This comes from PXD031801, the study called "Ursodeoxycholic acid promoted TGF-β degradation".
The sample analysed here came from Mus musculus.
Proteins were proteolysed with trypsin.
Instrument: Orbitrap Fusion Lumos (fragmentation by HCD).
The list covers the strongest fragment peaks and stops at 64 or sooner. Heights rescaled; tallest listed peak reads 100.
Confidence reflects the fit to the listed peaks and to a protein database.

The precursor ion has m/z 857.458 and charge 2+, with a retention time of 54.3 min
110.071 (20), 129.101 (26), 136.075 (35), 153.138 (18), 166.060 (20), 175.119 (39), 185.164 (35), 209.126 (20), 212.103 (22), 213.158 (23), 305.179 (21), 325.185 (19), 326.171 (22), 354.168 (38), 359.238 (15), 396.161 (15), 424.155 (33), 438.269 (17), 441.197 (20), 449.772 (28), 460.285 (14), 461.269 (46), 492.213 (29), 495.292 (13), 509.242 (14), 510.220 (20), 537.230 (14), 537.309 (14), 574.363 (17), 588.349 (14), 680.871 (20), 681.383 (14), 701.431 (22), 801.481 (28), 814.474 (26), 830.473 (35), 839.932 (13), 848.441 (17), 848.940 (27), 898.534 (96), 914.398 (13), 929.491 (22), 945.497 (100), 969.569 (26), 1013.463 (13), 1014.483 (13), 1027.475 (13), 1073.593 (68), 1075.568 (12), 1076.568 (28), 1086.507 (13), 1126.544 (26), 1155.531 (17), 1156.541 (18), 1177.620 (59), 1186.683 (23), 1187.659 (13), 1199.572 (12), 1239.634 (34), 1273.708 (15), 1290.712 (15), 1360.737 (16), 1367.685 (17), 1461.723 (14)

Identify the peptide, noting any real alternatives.
[Gln->pyro-Glu]-QEISSLKDELQTALR [high]

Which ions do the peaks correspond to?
[(175.119, "y1"), (326.171, "a3"), (354.168, "b3"), (359.238, "y3"), (441.197, "b4"), (460.285, "y4"), (510.220, "b5-H2O"), (537.309, "y9++"), (588.349, "y5"), (680.871, "y12++"), (701.431, "y6"), (830.473, "y7"), (848.441, "p-H2O++"), (848.940, "p-NH3++"), (945.497, "y8"), (1013.463, "b9"), (1073.593, "y9"), (1126.544, "b10"), (1186.683, "y10"), (1273.708, "y11"), (1360.737, "y12")]

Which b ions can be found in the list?
b3, b4, b9 and b10.

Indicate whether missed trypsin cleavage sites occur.
Missed cleavages: 1; C-terminal to K7.

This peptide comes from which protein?
Myosin phosphatase Rho-interacting protein (Mprip, P97434), residues 917 to 931.

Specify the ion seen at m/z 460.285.
What appears at m/z 460.285 is y4, namely the last 4 residues (TALR), charge 1+.